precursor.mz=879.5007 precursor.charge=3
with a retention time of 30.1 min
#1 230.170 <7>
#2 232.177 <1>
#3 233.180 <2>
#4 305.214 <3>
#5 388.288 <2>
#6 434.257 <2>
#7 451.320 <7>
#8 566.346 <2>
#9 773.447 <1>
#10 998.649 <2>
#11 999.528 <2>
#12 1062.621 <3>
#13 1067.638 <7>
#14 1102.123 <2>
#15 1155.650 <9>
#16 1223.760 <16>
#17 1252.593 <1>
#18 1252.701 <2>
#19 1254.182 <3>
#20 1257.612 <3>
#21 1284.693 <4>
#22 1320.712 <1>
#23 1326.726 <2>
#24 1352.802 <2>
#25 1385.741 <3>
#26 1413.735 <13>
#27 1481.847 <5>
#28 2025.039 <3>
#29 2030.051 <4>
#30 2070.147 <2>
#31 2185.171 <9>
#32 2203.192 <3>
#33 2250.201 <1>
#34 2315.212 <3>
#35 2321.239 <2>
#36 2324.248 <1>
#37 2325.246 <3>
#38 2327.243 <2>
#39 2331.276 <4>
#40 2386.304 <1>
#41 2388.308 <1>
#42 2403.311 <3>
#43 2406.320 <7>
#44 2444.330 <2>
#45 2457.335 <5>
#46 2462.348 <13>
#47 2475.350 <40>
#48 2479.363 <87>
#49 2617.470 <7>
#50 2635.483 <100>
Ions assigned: y1 451.320, y2 566.346, y3 998.649, y5 1223.760, y6 1352.802, y7 1481.847, y11²⁺ 1102.123, b1 434.257, b5 1155.650, b6 1284.693, b7 1413.735, a7 1385.741, tag ion 305.214
Call: [+304.2071]-ESSK[+304.2071]DEEPQK[+304.2071]DK[+304.2071]
Confidence in the match: 99%
Formula: C89[13C]28H194N20[15N]8O38
Precursor mass error: -0.3 ppm
Intensity explained: 18%
Source protein: Microtubule-associated protein 2 (Map2, P15146)
Position in protein: 365-376
Taxon: Rattus norvegicus
Neutral mass: 2635.480 Da
Residues the ladder does not order: S2-D5, P8-Q9

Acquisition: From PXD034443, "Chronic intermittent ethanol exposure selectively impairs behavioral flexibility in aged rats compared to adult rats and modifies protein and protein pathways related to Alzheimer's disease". The analysed material came from Rattus norvegicus. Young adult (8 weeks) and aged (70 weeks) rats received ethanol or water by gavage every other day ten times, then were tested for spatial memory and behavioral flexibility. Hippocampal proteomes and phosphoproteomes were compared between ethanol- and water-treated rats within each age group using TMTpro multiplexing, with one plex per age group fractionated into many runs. Peptides were produced with trypsin as the protease. Acquisition was done on Q Exactive HF.